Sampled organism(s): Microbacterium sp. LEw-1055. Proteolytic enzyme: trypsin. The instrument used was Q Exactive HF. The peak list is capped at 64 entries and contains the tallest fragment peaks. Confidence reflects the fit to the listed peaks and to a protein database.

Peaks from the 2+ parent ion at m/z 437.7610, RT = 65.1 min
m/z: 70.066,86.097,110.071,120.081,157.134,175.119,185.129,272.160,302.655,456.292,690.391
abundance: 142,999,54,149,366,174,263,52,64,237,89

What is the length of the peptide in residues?
8 residues long.

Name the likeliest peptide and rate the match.
1) LASFPAIR (prob. 99%)

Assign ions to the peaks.
86.097 -> Imm-L/I, 157.134 -> a2, 185.129 -> b2, 456.292 -> y4, 175.119 -> y1, 120.081 -> Imm-F, 70.066 -> Imm-P, 690.391 -> y6, 272.160 -> b3

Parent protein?
DUF3817 domain-containing protein (DC432_09695, A0A2T7WF14, Microbacterium testaceum), residues 7 to 14 (other genes whose proteins hold it: 3).

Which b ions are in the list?
b2 and b3.

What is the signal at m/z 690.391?
m/z: 690.391 | Ion: y6 | Description: the last 6 residues (SFPAIR), charge 1+